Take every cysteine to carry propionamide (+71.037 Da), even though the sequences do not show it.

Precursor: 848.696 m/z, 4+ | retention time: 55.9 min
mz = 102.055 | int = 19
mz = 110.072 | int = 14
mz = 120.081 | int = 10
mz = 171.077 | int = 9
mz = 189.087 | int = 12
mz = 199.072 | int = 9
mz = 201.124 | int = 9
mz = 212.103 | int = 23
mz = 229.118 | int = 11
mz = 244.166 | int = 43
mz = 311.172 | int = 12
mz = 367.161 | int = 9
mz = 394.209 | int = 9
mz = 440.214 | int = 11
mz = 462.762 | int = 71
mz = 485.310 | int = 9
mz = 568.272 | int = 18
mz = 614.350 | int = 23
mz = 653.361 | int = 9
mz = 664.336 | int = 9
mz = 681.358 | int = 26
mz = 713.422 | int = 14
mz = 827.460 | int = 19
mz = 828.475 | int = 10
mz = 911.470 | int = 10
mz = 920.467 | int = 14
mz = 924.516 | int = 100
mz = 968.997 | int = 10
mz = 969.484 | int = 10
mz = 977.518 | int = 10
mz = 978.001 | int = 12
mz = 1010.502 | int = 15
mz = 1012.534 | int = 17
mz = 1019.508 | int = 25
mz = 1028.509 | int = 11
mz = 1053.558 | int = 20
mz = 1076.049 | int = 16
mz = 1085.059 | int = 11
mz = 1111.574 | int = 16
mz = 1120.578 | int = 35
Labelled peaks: 244.166 = y2 +PK | 485.310 = y4 +QL | 614.350 = y5 +E | 713.422 = y6 +V | 827.460 = y7 +N | 924.516 = y8 +P | 462.762 = y8²⁺ | 1053.558 = y9 +E | 978.001 = b18²⁺ | 1028.509 = b19²⁺ +T | 1085.059 = b20²⁺ +L | 1120.578 = b21²⁺ +A | 199.072 = b2-H2O | 367.161 = b4-H2O | 968.997 = b18-H2O²⁺ | 1019.508 = b19-H2O²⁺ | 1076.049 = b20-H2O²⁺ | 1111.574 = b21-H2O²⁺ | 102.055 = a1 | 189.087 = a2 | 201.124 = VE-CO internal | 212.103 = PN internal | 229.118 = VE internal | 311.172 = PNV internal | 440.214 = VEPN internal | 568.272 = PNVEQ internal | 681.358 = PNVEQL internal | 110.072 = immonium H
Ranked matches:
  ESPAVEVAHLIAEWHVGETLAVEPNVEQLPK	90%
Modified residues: none
Elemental formula: C153H239N39O48
Monoisotopic mass: 3390.7460 Da
Bond coverage: 11 of 30
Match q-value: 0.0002
Order taken from the database: E1-E18, Q28-L29, P30-K31

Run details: Proteins were cut into peptides with trypsin. Mass spectrometer: Q Exactive.